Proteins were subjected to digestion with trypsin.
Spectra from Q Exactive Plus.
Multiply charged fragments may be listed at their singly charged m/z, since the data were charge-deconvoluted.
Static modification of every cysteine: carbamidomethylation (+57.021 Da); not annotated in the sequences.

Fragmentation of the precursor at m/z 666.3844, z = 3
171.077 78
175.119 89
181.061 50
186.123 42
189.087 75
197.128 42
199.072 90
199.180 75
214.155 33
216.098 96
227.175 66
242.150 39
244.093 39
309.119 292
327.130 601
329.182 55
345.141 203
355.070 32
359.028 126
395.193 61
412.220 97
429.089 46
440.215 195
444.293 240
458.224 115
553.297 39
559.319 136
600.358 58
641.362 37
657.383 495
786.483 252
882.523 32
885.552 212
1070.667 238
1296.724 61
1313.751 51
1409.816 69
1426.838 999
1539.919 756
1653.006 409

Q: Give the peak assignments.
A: 175.119 (y1) | 444.293 (y4) | 559.319 (y5) | 786.483 (y7) | 885.552 (y8) | 1070.667 (y10) | 600.358 (y11++) | 1313.751 (y12) | 657.383 (y12++) | 1426.838 (y13) | 1539.919 (y14) | 1653.006 (y15) | 345.141 (b3) | 458.224 (b4) | 641.362 (y6-NH3) | 1296.724 (y12-NH3) | 1409.816 (y13-NH3) | 882.523 (y16-NH3++) | 199.072 (b2-H2O) | 327.130 (b3-H2O) | 440.215 (b4-H2O) | 553.297 (b5-H2O) | 189.087 (a2) | 186.123 (int GK) | 199.180 (int LI-CO) | 214.155 (int QL-CO) | 216.098 (int SQ) | 227.175 (int LI) | 242.150 (int QL) | 244.093 (int NE) | 329.182 (int SQL)

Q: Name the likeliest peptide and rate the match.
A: {"ESQLILNEGKVKVDGIVR": "high, 99%"}

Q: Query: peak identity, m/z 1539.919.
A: Peak m/z 1539.919 -> y14: the last 14 residues (ILNEGKVKVDGIVR), charge 1+.

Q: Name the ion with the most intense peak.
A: It is y13 at m/z 1426.838: the last 13 residues (LNEGKVKVDGIVR), charge 1+.